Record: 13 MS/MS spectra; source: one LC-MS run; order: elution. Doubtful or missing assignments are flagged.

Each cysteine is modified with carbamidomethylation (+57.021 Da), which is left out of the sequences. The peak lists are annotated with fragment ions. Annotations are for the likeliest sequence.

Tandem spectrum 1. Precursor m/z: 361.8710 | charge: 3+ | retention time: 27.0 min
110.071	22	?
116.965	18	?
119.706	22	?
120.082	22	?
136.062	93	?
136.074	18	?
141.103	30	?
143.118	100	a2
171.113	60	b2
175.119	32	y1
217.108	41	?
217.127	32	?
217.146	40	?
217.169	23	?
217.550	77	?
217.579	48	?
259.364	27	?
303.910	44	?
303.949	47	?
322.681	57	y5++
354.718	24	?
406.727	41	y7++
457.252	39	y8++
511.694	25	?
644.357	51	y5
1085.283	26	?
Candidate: AVTPAPPM[Oxidation]KR (prob. 0.90)
Molecular formula: C47H82N14O13S
Error: +0.5 ppm
Share of listed intensity explained: 36%
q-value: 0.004
Protein: NADH dehydrogenase [ubiquinone] 1 alpha subcomplex subunit 7 (Ndufa7, Q9Z1P6)

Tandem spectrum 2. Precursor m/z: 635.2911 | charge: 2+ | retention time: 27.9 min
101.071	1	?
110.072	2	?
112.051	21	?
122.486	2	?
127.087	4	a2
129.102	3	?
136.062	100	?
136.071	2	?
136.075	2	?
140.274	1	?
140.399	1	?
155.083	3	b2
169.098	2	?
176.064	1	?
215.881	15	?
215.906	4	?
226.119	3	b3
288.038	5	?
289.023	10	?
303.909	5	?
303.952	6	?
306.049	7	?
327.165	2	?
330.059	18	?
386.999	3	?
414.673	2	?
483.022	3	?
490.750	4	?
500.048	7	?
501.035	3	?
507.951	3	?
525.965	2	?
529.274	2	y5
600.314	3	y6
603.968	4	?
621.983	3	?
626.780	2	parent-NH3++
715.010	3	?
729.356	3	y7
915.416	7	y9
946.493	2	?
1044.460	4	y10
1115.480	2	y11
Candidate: GPAEGEEAGPAER (prob. 0.90)
Molecular formula: C51H80N16O22
Error: +3.4 ppm
Share of listed intensity explained: 12%
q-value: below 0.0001
Protein: Protein phosphatase 1 regulatory subunit 12C (Ppp1r12c, Q3UMT1)

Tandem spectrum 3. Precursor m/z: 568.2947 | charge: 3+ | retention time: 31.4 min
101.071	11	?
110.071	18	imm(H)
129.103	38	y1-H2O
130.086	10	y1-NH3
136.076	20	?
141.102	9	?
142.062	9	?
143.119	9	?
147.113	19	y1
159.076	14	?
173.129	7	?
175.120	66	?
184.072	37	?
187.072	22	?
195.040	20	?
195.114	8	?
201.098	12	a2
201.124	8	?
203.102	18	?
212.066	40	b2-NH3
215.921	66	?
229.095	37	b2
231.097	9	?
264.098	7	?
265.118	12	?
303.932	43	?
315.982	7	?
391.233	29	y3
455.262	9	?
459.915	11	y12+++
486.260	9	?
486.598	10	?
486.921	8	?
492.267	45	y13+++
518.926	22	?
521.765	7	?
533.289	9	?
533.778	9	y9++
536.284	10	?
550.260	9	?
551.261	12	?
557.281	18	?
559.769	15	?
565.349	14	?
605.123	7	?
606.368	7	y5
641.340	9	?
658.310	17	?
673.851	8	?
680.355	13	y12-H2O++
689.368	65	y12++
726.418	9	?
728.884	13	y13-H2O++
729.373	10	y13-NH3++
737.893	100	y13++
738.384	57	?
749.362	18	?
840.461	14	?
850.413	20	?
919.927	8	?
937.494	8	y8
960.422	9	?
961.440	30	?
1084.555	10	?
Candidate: NNPPTLEGHHSKPFK (prob. 0.99)
Molecular formula: C76H115N23O22
Error: +2.1 ppm
Share of listed intensity explained: 39%
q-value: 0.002
Protein: Serine/threonine-protein kinase 25 (Stk25, Q9Z2W1)

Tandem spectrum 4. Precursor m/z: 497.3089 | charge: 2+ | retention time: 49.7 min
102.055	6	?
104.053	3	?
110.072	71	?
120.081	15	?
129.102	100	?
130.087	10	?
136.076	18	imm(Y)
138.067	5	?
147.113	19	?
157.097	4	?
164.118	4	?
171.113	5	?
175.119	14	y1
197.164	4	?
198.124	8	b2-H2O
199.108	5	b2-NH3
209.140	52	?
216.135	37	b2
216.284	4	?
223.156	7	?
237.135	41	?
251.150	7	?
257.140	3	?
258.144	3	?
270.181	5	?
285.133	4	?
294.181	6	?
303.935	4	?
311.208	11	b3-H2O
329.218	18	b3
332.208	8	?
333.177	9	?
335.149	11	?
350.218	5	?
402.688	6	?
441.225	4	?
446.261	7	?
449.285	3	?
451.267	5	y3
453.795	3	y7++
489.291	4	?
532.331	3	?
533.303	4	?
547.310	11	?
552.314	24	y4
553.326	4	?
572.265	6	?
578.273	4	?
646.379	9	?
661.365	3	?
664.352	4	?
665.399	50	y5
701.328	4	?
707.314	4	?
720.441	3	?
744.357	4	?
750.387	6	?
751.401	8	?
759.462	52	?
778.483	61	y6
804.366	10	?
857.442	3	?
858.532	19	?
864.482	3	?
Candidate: SKIITYIR (prob. 0.99)
Molecular formula: C46H80N12O12
Error: +1.4 ppm
Share of listed intensity explained: 30%
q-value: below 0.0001
Protein: Lysine--tRNA ligase (Kars1, Q99MN1)
Probably mixed in: HVLVTLGEK [z=2] - y1 147.113, b2 237.135, y3 333.177, b3 350.218, y4 446.261, b4 449.285, y5 547.310, y6 646.379, b7 720.441, y7 759.462, y8 858.532

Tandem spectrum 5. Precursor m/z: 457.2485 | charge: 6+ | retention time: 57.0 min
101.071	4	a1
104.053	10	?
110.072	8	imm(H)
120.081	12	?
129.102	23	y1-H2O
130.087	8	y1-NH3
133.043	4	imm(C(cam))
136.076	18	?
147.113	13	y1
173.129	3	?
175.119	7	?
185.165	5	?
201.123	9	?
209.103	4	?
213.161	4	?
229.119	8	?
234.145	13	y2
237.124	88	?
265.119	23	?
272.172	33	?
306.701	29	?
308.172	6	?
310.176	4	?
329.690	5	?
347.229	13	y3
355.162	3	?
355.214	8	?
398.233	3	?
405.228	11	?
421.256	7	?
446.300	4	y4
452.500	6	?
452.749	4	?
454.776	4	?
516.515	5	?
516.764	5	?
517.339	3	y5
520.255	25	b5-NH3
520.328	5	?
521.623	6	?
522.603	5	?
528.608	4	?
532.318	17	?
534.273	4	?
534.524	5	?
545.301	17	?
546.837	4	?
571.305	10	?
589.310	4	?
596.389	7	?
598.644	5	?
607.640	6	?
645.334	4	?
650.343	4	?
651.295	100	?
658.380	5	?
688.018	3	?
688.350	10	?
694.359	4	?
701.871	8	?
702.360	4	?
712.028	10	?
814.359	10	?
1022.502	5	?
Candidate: QGTHITVVAHSRPVGHCLEAAAVLSK (prob. 0.60)

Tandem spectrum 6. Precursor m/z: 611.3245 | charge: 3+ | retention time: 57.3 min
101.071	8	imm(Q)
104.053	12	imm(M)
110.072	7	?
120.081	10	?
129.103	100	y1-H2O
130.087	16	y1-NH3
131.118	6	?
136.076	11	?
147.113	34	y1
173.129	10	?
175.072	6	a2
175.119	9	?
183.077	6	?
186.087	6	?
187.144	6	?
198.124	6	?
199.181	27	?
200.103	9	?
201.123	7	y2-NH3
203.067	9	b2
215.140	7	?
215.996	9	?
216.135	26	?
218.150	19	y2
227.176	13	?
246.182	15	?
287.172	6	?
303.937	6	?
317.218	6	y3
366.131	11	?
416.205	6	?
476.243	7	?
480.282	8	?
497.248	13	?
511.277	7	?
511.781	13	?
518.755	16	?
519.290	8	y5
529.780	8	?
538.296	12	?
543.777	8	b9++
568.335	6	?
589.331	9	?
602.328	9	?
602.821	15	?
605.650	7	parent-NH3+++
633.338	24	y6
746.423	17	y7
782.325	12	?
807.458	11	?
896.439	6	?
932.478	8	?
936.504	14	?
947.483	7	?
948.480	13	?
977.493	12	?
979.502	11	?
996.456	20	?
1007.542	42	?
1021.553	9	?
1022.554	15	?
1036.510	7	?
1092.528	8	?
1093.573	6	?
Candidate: SDQQKKEELLNAMVAK (prob. 0.90)
Molecular formula: C77H134N22O27S
Error: +0.4 ppm
Share of listed intensity explained: 34%
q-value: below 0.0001
Protein: Coronin-7 (Coro7, Q9D2V7)

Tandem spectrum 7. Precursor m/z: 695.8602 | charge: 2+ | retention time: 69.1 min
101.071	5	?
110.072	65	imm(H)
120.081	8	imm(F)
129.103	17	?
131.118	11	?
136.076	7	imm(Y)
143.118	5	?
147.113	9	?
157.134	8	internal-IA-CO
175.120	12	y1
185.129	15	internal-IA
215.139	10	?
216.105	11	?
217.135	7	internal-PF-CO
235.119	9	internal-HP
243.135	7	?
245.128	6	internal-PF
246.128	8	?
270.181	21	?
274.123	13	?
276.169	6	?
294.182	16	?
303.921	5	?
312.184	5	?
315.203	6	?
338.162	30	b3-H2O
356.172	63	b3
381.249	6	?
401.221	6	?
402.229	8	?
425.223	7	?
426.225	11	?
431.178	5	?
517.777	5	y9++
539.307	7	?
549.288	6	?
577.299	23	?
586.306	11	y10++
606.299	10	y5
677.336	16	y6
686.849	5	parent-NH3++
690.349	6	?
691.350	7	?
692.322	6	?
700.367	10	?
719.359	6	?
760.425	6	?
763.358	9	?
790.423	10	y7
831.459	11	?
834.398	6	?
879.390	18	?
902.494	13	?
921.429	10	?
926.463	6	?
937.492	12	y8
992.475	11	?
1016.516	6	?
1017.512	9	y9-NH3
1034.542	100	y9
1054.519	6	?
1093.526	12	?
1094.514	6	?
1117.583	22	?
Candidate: AFHPFIAGPYNR via the M+1 peak (prob. 0.90)
Molecular formula: C67H92N18O15
Share of listed intensity explained: 50%
Probably mixed in: DRVEISPEQLSAASTEAER [z=3] - y6 692.322, b6 700.367, y7 763.358, y8 834.398, y9 921.429, b8 926.463, b9 1054.519

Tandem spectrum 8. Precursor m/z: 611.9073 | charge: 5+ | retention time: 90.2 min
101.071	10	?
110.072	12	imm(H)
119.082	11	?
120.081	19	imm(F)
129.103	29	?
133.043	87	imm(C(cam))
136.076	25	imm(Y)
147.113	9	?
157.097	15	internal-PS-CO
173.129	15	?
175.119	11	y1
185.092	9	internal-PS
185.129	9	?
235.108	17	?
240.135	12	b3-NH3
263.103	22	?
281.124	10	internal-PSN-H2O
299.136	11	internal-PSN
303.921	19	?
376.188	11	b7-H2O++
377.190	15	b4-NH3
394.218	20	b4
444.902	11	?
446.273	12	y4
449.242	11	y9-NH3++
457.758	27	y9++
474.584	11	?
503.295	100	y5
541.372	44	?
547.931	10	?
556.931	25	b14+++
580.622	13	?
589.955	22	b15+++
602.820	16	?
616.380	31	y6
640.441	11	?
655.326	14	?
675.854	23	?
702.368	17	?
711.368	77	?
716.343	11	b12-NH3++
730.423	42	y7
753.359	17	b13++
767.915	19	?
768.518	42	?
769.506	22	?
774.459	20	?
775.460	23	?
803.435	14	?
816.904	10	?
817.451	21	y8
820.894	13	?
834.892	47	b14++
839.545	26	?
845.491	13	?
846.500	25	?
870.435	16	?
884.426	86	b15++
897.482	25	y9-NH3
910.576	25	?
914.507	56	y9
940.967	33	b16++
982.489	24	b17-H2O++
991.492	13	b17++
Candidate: KAGHPFMWNEHLGYVLTCPSNLGTGLR (prob. 0.99)
Molecular formula: C137H207N39O37S2
Error: +1.5 ppm
Share of listed intensity explained: 57%
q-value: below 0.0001
Protein: Creatine kinase M-type (Ckm, P07310)

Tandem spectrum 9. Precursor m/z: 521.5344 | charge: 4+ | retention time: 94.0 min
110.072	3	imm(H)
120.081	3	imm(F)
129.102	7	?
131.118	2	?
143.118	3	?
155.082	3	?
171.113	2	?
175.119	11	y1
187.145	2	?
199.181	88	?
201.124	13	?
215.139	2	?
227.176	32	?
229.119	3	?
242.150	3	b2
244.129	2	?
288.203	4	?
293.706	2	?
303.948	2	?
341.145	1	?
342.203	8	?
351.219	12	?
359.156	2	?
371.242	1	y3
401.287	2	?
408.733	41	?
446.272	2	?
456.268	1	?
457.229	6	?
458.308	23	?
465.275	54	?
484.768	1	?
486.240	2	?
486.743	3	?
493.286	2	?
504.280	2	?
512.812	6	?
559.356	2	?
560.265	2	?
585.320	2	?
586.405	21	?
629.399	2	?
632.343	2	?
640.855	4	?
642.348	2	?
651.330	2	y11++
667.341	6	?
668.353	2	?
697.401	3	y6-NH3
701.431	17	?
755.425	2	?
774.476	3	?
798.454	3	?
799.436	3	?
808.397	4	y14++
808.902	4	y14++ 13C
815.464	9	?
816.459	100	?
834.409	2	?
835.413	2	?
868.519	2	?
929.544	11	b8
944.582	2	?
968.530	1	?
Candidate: LQLLSNLFHGMDKNTPVR (prob. 0.90)
Molecular formula: C92H151N27O26S
Error: +1.9 ppm
Share of listed intensity explained: 8%
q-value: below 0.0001
Protein: Eukaryotic translation initiation factor 3 subunit M (Eif3m, Q99JX4)

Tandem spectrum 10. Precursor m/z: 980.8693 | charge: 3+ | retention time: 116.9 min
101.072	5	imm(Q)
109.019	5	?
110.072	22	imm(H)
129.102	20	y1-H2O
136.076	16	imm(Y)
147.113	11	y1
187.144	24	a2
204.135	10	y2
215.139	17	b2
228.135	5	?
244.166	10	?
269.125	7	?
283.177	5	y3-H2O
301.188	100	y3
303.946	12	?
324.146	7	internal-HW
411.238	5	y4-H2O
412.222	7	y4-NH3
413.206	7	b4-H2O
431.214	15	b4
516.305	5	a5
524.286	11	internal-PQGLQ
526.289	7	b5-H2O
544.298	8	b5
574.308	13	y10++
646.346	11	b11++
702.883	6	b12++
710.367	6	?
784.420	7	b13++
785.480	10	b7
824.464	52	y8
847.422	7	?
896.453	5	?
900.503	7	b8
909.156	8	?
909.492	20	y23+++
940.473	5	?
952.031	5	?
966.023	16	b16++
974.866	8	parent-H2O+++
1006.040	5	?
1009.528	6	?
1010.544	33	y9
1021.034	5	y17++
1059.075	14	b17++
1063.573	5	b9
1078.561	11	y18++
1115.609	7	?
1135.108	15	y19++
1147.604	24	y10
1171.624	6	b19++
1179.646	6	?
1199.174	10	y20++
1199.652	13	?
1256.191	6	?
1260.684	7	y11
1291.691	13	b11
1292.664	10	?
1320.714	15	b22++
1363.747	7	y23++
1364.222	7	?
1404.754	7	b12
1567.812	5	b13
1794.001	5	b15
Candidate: TLTDLKLDYLDLYLIHWPQGLQPGK (prob. 0.99)
Molecular formula: C139H214N32O38
Error: +2.2 ppm
Share of listed intensity explained: 82%
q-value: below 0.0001
Protein: Aldose reductase-related protein 2 (Akr1b8, P45377)

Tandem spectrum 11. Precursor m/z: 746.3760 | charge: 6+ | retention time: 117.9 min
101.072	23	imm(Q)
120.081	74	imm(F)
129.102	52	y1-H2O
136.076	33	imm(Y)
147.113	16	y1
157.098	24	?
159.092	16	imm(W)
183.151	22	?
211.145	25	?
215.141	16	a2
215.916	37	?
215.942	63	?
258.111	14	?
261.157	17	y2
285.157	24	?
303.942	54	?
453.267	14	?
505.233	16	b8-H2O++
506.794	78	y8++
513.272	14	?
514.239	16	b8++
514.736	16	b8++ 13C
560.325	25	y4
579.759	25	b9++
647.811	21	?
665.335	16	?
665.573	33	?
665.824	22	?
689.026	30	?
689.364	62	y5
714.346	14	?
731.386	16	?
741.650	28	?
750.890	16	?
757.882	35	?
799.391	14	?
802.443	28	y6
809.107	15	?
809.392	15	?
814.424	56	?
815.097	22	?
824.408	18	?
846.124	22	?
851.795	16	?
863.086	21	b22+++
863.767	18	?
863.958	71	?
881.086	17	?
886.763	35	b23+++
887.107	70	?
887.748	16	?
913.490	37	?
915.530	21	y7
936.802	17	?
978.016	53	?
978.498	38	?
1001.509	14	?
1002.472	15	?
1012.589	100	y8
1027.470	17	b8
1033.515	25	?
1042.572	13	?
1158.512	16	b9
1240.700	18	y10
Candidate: ELSHHEFFMPGLVDTHIHAPQYAFAGSNVDLPLLEWLNK (prob. 0.90)
Molecular formula: C208H302N52O57S
Error: +1.6 ppm
Share of listed intensity explained: 40%
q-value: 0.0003

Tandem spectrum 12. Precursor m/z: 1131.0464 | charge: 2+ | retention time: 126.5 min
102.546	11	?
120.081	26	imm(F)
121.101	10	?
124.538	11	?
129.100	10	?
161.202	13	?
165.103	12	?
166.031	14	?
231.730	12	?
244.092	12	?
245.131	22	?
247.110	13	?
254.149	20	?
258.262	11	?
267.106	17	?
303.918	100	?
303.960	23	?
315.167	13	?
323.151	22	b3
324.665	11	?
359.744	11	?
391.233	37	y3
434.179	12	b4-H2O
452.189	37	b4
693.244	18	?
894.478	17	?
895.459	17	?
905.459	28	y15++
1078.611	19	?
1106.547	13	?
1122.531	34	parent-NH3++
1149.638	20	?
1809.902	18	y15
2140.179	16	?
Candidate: QGHEPPTFTGWFLAWDPFK (prob. 0.60)

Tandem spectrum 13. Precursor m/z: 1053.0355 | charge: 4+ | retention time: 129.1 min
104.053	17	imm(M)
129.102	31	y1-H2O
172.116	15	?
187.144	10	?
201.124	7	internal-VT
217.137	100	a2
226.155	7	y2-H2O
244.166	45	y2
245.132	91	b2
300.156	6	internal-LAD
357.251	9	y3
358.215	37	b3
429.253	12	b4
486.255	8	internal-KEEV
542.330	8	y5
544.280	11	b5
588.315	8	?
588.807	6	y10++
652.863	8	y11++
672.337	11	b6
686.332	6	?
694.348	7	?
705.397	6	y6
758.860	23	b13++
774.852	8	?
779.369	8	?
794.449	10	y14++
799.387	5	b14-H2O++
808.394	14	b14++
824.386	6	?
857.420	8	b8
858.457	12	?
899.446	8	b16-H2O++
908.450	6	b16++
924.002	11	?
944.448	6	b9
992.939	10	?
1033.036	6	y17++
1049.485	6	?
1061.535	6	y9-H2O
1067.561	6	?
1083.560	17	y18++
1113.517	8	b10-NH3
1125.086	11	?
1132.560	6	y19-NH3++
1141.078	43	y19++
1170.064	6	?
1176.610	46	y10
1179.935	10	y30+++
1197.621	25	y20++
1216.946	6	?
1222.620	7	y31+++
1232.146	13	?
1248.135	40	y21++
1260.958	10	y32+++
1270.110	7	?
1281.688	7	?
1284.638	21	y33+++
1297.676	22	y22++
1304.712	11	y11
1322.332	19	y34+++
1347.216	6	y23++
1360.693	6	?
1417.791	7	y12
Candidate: MLLADQGQSWKEEVVTIDTW[Oxidation]M[Oxidation]QGLLKPTCLYGQLPK (prob. 0.99)
Molecular formula: C188H298N46O57S3
Error: +3.2 ppm
Share of listed intensity explained: 83%

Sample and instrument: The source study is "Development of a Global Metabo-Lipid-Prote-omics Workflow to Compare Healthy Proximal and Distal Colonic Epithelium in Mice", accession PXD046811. The sample was obtained from Mus musculus. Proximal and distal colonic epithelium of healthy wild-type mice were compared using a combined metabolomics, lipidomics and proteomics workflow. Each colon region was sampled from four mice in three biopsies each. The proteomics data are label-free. MTBE/MeOH/NH4Cl extraction; protein pellet lysed in urea, reduced, alkylated, trypsin digested, C18 desalted; nanoLC Q Exactive HF-X, DDA, positive mode. Sample details: genotype: wild type; health: healthy. enzyme=trypsin. Run on Q Exactive HF-X, fragmented with HCD.